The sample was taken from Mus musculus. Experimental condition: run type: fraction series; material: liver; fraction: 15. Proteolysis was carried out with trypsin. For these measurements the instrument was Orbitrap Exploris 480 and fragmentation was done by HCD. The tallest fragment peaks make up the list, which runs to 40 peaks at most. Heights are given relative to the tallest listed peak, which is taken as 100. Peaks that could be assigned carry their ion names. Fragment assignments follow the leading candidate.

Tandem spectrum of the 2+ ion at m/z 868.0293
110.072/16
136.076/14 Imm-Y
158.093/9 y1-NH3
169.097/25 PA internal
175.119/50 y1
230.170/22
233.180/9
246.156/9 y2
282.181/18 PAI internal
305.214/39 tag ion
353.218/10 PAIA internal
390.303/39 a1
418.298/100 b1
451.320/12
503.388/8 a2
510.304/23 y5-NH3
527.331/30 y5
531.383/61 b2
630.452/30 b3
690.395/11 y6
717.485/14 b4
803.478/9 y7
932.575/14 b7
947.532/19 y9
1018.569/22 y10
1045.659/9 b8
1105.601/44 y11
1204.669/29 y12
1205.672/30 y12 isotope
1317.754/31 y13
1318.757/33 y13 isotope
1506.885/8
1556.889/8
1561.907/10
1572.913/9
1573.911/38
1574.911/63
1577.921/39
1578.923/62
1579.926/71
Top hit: (tmtpro)-LLVSAGSLYPAIAR
Conf.: high
Modifications: a TMTpro tag on the N-terminus | Calculated mass: 1734.0364 Da | Bond coverage: 10 of 13 | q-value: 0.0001 | Neutral mass: 1734.044 Da